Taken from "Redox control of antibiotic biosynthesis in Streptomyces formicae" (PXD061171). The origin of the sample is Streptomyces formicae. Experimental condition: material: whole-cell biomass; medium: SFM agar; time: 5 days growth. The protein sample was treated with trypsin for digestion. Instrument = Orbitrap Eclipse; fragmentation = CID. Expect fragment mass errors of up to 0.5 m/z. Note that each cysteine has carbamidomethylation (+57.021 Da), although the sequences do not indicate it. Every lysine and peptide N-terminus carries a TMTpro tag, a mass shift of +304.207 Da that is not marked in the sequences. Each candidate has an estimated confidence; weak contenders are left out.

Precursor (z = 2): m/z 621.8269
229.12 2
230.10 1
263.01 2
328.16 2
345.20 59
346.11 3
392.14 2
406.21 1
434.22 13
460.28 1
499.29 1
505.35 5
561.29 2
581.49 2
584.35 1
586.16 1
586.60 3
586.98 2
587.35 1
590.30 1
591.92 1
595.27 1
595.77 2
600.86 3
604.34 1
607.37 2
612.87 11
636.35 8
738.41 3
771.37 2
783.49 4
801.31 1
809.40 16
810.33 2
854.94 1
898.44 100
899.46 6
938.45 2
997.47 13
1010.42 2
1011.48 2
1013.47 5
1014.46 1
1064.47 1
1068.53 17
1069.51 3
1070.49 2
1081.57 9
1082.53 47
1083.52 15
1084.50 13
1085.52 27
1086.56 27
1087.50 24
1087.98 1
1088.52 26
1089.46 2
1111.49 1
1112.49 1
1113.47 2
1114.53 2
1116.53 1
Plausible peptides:
* EAMFDVAR	very strong, 99%
Modified residues: only the fixed ones; Formula: C48[13C]7H88N12[15N]2O16S; Calculated monoisotopic mass: 1241.6399 Da; Precursor mass error: -0.5 ppm; Explained intensity: 51%; Backbone bonds with an ion: 7 of 7; Observed mass: 1241.639 Da; Stretches of unproven order: none
Marked peaks: y_2-17 = 229.12, y_3 = 345.20, b_1 = 434.22, b_2 = 505.35, prec-18^2 = 612.87, b_3 = 636.35, y_6 = 738.41, b_4 = 783.49, y_7 = 809.40, y_7 isotope = 810.33, b_5 = 898.44, b_5 isotope = 899.46, b_6 = 997.47, b_7 = 1068.53, b_7 isotope = 1069.51